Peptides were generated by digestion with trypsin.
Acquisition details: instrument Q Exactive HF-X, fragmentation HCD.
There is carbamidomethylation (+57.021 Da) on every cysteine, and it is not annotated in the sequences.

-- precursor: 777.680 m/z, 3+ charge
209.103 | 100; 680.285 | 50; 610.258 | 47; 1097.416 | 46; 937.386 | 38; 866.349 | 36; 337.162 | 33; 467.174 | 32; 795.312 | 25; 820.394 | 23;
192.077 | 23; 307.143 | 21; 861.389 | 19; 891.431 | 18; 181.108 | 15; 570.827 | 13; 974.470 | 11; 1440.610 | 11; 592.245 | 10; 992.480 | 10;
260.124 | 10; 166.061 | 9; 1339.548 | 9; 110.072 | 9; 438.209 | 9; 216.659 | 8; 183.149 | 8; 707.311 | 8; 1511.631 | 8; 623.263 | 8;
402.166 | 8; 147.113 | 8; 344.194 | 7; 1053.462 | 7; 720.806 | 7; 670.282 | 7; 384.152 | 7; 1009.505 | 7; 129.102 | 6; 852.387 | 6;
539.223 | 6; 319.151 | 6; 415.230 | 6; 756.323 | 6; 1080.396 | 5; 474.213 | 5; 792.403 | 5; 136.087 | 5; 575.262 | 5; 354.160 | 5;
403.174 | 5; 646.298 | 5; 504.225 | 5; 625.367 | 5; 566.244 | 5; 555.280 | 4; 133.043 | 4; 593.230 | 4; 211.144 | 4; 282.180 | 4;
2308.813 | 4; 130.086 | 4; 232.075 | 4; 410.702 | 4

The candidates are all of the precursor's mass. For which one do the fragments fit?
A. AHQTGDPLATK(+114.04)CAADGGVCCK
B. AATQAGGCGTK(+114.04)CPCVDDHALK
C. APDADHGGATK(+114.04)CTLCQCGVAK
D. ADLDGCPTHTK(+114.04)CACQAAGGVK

Select A (AHQTGDPLATK(+114.04)CAADGGVCCK). b and y ion matches: 27 for A, 1 for B, 1 for C and 1 for D.

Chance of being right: 99%
Peak assignments:
mz,ion
110.072,immonium H
129.102,y1-H2O
130.086,y1-NH3
133.043,immonium C(cam)
147.113,y1
181.108,a2
183.149,internal-PL-CO
209.103,b2
211.144,internal-PL
232.075,internal-CA
282.180,internal-PLA
307.143,y2
319.151,b3-H2O
337.162,b3
344.194,internal-TK(+114.04)
354.160,b7 2+
403.174,internal-K(+114.04)C
410.702,b8 2+
415.230,internal-ATK(+114.04)
438.209,b4
467.174,y3
474.213,internal-K(+114.04)CA
504.225,internal-TK(+114.04)C
566.244,y4
575.262,internal-ATK(+114.04)C
592.245,b6-H2O
593.230,b6-NH3
610.258,b6
623.263,y5
625.367,internal-PLATK(+114.04)
670.282,y11 2+
680.285,y6
707.311,b7
720.806,y12 2+
756.323,y13 2+
792.403,a8
795.312,y7
820.394,b8
852.387,y15-H2O 2+
861.389,y15 2+
866.349,y8
891.431,b9
937.386,y9
974.470,b10-H2O
992.480,b10
1053.462,y19-NH3 2+
1080.396,y10-NH3
1097.416,y10
1339.548,y11
1440.610,y12
1511.631,y13